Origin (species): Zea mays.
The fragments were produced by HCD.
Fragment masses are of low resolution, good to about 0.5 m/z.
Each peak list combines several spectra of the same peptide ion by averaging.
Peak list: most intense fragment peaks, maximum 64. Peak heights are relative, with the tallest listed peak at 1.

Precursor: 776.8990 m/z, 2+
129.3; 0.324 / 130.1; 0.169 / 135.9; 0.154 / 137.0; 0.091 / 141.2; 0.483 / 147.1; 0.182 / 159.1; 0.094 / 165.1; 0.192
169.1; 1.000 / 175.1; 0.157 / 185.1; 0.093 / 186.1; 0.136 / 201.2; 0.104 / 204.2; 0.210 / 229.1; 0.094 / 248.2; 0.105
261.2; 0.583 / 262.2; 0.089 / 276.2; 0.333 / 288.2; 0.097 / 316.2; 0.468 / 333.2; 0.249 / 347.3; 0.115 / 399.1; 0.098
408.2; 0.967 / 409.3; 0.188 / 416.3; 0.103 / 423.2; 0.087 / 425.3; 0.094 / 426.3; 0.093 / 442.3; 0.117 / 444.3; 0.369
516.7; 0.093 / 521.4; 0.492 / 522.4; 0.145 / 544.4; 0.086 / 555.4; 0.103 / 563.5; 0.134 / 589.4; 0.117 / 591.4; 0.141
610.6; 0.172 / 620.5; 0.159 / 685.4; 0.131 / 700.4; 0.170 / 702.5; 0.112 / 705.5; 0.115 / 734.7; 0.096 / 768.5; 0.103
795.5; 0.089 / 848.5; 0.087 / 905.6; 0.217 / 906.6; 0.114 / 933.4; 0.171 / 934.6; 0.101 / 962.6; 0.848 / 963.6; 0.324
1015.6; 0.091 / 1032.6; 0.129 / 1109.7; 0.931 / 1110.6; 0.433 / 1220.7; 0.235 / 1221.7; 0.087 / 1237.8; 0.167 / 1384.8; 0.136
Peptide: PAFQFGGNNVIFGGK
Certainty: almost certain, 99%
Close rivals: n/a
Mods: none
Formula: C73H105N19O19
Share of listed intensity explained: 71%
Order not fixed by the main ion series: P1-A2
Fragment assignments:
169.1	b2
408.2	y4
1109.7	y11
962.6	y10
261.2	y3
521.4	y5
141.2	a2
316.2	b3
1110.6	y11 13C
444.3	b4
963.6	y10 13C
1220.7	y12-NH3
905.6	y9
204.2	y2
409.3	y4 13C
147.1	y1
933.4	b9
1237.8	y12
620.5	y6
522.4	y5 13C
591.4	b5
186.1	y2-H2O
1384.8	y13
1032.6	b10
705.5	b7
906.6	y9 13C
416.3	a4
555.4	y11++
934.6	b9 13C
288.2	a3
1015.6	b10-NH3
1221.7	y12-NH3 13C
848.5	y8